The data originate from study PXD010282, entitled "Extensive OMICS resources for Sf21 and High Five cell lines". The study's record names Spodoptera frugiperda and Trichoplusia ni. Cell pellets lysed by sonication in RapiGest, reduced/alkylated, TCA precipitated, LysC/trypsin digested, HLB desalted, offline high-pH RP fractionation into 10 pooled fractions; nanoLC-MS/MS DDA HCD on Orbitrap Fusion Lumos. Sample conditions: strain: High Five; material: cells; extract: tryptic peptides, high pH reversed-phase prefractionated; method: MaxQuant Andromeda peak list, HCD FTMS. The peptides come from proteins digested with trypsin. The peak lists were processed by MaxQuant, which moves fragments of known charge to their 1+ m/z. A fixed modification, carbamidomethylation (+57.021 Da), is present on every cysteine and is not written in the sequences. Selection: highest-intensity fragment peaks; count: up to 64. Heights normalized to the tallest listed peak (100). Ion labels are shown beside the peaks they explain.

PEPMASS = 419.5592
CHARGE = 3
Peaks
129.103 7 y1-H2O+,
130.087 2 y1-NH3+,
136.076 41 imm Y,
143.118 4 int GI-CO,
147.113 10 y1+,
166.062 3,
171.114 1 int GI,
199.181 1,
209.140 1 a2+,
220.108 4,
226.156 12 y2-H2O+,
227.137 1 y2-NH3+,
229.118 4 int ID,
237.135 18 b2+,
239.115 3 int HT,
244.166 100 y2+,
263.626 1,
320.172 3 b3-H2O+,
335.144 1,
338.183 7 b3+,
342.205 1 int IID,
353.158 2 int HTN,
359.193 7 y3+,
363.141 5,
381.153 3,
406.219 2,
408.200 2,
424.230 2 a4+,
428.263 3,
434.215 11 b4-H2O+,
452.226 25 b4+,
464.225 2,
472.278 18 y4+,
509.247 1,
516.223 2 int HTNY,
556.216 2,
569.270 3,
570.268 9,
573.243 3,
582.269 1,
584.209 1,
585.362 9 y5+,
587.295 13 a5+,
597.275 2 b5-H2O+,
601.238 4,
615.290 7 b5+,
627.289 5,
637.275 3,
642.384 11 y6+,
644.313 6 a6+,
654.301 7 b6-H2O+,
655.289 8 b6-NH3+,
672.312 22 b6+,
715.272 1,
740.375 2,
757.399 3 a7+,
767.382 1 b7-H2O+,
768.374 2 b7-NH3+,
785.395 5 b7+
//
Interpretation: VHTNYGIIDPK - 0.99
Modified residues: none | Calculated mass: 1255.6561 Da | Explained intensity: 86% | Bonds covered: 9 of 10 | Protein match: Protein 4.1 homolog isoform X1 (LOC113494423, A0A7E5VJS5) | Neutral mass: 1255.656 Da | Order taken from the database: V1-H2